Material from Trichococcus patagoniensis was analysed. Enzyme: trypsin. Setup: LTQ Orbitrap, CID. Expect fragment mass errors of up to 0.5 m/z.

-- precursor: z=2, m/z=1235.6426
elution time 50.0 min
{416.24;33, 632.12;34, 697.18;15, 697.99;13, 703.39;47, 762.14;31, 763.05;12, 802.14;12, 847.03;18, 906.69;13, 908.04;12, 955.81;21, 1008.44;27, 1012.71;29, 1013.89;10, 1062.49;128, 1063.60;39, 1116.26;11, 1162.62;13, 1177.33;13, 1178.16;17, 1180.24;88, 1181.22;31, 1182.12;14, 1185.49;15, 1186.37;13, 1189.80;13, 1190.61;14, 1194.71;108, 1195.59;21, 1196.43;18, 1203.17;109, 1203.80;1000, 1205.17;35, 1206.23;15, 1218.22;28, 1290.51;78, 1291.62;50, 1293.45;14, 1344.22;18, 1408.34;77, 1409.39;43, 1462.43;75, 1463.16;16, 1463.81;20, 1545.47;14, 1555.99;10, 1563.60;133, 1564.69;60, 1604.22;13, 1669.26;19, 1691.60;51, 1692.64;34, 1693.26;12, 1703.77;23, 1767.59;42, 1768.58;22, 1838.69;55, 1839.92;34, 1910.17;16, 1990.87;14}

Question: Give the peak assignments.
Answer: y15 = 1563.60 | y10 = 1062.49 | b11 = 1180.24 | y12 = 1290.51 | b13 = 1408.34 | y14 = 1462.43 | y15 isotope = 1564.69 | y16 = 1691.60 | y12 isotope = 1291.62 | b13 isotope = 1409.39 | b16 = 1767.59 | y10 isotope = 1063.60 | y16 isotope = 1692.64 | y4 = 416.24 | b11 isotope = 1181.22 | b7-NH3 = 762.14 | b9 = 1008.44 | b16 isotope = 1768.58 | b12 = 1293.45 | b7-NH3 isotope = 763.05

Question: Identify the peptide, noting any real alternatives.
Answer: M[Oxidation]SVLNAFKTGDLDFLVATDVAAR
Confidence in the match: 99%

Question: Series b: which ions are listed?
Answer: b9, b11, b12, b13 and b16.